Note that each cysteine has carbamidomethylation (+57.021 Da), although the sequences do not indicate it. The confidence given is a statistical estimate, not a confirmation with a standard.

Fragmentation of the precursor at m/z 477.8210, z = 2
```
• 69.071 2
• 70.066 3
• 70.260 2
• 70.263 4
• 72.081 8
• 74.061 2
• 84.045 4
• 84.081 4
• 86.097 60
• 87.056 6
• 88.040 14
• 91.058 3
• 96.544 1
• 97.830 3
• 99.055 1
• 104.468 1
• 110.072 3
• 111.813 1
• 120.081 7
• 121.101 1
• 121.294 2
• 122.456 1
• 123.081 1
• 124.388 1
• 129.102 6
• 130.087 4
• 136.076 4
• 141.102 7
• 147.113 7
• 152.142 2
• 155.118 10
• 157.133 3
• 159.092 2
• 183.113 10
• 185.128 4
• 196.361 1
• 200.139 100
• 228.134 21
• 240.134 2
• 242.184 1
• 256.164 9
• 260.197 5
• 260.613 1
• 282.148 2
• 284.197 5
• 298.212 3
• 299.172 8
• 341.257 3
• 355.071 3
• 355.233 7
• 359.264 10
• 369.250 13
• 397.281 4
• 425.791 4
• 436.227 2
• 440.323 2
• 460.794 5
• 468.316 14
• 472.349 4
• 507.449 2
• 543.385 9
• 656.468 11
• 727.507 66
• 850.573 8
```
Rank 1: NIALAIVLK 99%
Modifications: none
Molecular formula: C45H83N11O11
Calculated mass: 953.6274 Da
Explained intensity: 73%
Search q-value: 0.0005
Observed mass: 953.627 Da
Marked peaks:
m/z 147.113: y1
m/z 260.197: y2
m/z 359.264: y3
m/z 472.349: y4
m/z 543.385: y5
m/z 656.468: y6
m/z 727.507: y7
m/z 228.134: b2
m/z 299.172: b3
m/z 129.102: y1-H2O
m/z 130.087: y1-NH3
m/z 242.184: y2-H2O
m/z 341.257: y3-H2O
m/z 282.148: b3-NH3
m/z 87.056: a1
m/z 200.139: a2
m/z 157.133: IA-CO internal
m/z 185.128: IA internal
m/z 256.164: ALA internal
m/z 284.197: AIV internal
m/z 298.212: IAL internal
m/z 369.250: IALA internal
m/z 397.281: LAIV internal
m/z 72.081: imm V
m/z 84.081: imm K-NH3
m/z 86.097: imm L/I

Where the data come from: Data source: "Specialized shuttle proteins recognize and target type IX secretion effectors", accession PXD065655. Taxonomy: Flavobacterium johnsoniae. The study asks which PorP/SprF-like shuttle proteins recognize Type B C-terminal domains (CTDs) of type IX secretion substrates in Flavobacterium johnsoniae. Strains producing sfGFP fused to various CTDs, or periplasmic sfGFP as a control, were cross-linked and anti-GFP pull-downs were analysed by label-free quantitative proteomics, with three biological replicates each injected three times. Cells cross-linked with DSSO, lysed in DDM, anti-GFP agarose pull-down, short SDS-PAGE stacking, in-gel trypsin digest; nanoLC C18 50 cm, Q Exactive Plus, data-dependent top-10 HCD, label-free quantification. The sample: strain: CJ1827 (streptomycin-resistant derivative of ATCC 17061); material: cell lysate; medium: Casitone Yeast Extract (CYE); extract: anti-GFP co-immunoprecipitation after DSSO cross-linking. The proteins underwent trypsin digestion. Acquired on Q Exactive Plus. The software merged each recognised isotope cluster into one peak at charge 1.